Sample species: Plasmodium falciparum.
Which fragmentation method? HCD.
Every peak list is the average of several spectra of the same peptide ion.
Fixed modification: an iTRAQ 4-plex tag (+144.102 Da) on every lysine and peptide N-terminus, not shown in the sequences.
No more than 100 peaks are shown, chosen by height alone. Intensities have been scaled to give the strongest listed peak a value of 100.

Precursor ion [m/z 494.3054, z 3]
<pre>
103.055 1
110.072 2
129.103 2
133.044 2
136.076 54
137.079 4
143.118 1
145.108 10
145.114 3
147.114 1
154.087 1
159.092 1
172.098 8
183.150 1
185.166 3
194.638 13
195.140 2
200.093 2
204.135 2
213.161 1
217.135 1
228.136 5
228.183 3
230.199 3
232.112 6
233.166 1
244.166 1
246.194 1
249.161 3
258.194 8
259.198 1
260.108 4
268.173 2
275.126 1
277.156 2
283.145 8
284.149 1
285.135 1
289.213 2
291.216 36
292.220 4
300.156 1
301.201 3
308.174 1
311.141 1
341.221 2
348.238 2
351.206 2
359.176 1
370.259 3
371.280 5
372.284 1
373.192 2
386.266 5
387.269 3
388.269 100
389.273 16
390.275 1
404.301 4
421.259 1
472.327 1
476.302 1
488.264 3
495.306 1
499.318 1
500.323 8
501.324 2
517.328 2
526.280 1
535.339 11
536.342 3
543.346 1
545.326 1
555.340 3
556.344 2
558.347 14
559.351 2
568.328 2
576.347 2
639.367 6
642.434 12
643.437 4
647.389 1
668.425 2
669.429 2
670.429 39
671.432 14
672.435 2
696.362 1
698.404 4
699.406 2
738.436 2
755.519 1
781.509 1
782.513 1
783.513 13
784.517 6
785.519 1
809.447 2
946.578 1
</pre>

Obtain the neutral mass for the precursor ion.
With 1.00728 as the proton mass, (m/z − 1.00728) × 3 = 1479.894 Da.

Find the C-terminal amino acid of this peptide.
Lysine, symbol K.

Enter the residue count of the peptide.
Residue count: 10.

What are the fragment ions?
136.076: Y immonium; 137.079: Y immonium isotope; 145.108: whole tag; 194.638: y2++; 195.140: y2++ isotope; 230.199: a1+; 249.161: int. IY-CO; 258.194: b1+; 259.198: b1+ isotope; 268.173: y3++; 277.156: int. IY; 283.145: int. YF-CO; 284.149: int. YF-CO isotope; 291.216: y1+; 292.220: y1+ isotope; 300.156: int. LEG; 311.141: int. YF; 370.259: y2-H2O+; 371.280: b2+; 372.284: b2+ isotope; 388.269: y2+; 389.273: y2+ isotope; 390.275: y2+ 2nd isotope; 472.327: a3+; 500.323: b3+; 501.324: b3+ isotope; 517.328: y3-H2O+; 535.339: y3+; 536.342: y3+ isotope; 642.434: a5+; 643.437: a5+ isotope; 670.429: b5+; 671.432: b5+ isotope; 672.435: b5+ 2nd isotope; 698.404: y4+; 699.406: y4+ isotope; 755.519: a6+; 783.513: b6+; 784.517: b6+ isotope; 785.519: b6+ 2nd isotope; 946.578: b7+

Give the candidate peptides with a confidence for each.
{"ILEGIIYFPK": "99%"}